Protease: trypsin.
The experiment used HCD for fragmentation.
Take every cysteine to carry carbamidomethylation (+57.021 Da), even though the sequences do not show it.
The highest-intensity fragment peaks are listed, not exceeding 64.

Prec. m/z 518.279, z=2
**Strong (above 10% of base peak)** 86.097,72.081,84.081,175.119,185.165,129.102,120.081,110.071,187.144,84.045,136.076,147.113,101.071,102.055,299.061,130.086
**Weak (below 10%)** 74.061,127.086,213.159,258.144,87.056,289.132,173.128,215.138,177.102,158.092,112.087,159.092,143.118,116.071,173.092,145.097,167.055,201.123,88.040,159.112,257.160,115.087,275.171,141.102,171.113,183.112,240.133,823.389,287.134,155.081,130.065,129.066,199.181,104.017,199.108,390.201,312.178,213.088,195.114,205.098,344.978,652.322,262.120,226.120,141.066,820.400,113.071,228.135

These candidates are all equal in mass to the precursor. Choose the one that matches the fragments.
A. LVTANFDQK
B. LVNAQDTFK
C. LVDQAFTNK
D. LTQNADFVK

A, i.e. LVTANFDQK.

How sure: 0.95
Fragment ions:
* 72.08 = Imm-V
* 74.06 = Imm-T
* 84.05 = Imm-Q-NH3
* 84.08 = Imm-K-NH3
* 86.10 = Imm-L/I
* 87.06 = Imm-N
* 88.04 = Imm-D
* 101.07 = Imm-Q
* 120.08 = Imm-F
* 129.10 = y(1)-H2O+
* 130.09 = y(1)-NH3+
* 147.11 = y(1)+
* 185.17 = a(2)+
* 213.16 = b(2)+
* 257.16 = y(2)-H2O+
* 258.14 = y(2)-NH3+
* 275.17 = y(2)+
* 287.13 = int TAN
* 390.20 = y(3)+
* 823.39 = y(7)+